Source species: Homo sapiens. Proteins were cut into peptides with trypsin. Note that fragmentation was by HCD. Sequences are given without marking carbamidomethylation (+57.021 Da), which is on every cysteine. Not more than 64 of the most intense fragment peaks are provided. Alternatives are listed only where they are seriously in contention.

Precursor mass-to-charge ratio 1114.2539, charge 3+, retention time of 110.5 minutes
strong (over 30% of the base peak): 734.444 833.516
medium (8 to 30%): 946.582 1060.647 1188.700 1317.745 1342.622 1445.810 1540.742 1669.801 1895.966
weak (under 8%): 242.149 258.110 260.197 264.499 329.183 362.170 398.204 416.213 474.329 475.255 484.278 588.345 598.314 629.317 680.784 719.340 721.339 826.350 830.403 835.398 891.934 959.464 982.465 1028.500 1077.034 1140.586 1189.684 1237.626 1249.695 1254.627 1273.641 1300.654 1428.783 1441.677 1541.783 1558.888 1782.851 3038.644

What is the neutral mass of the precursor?
The calculation (m/z − 1.00728) × 3 returns 3339.740 Da.

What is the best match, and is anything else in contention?
1. TNLSTVSDCVHQVVELLQEQNIVPYTIIK, probability 99%

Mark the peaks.
int. LQ = 242.149 | int. QE = 258.110 | y(2) = 260.197 | b(3) = 329.183 | int. PYT = 362.170 | b(4)-H2O = 398.204 | b(4) = 416.213 | y(4) = 474.329 | int. PYTI = 475.255 | int. ELLQ = 484.278 | int. PYTII = 588.345 | b(6)-H2O = 598.314 | b(13) 2+ = 721.339 | y(6) = 734.444 | y(7) = 833.516 | b(15) 2+ = 835.398 | b(16) 2+ = 891.934 | y(9) = 1060.647 | b(19) 2+ = 1077.034 | y(10) = 1188.700 | b(22) 2+ = 1254.627 | y(11) = 1317.745 | b(12) = 1342.622 | y(12)-NH3 = 1428.783 | b(13) = 1441.677 | y(12) = 1445.810 | b(14) = 1540.742 | y(13) = 1558.888 | b(15) = 1669.801 | b(16) = 1782.851 | b(17) = 1895.966

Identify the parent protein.
Bifunctional 3'-phosphoadenosine 5'-phosphosulfate synthase 2 (PAPSS2, O95340), residues 194 to 222.

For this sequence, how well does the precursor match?
The deviation from the calculated m/z of 1114.2534 is +0.4 ppm.